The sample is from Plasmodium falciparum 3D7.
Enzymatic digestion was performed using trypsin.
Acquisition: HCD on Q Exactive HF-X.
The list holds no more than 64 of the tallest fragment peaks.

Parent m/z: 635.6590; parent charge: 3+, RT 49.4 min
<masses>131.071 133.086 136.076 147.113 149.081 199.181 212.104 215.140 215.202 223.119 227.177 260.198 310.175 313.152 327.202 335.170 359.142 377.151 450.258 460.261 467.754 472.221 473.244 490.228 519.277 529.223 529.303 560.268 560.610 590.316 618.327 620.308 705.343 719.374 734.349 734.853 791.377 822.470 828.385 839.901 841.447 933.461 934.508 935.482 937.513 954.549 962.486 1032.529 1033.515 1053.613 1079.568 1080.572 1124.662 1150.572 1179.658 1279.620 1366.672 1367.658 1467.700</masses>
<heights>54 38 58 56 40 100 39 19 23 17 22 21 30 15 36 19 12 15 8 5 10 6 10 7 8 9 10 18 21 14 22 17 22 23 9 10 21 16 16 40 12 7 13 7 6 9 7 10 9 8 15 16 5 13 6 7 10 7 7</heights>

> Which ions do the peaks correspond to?
  147.113 y(1)
  310.175 y(2)
  473.244 y(3)
  620.308 y(4)
  719.374 y(5)
  934.508 y(7)
  467.754 y(7) 2+
  1150.572 y(9)
  1279.620 y(10)
  1366.672 y(11)
  1467.700 y(12)
  734.349 y(12) 2+
  791.377 y(13) 2+
  839.901 y(14) 2+
  560.268 y(14) 3+
  227.177 b(2)
  199.181 a(2)
  212.104 int. PN
  313.152 int. PNT
  529.223 int. PNTSE
  136.076 imm. Y
  734.853 y(12) 2+ 13C

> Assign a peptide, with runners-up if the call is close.
LIPNTSESESKVFYYK
Estimated confidence: almost certain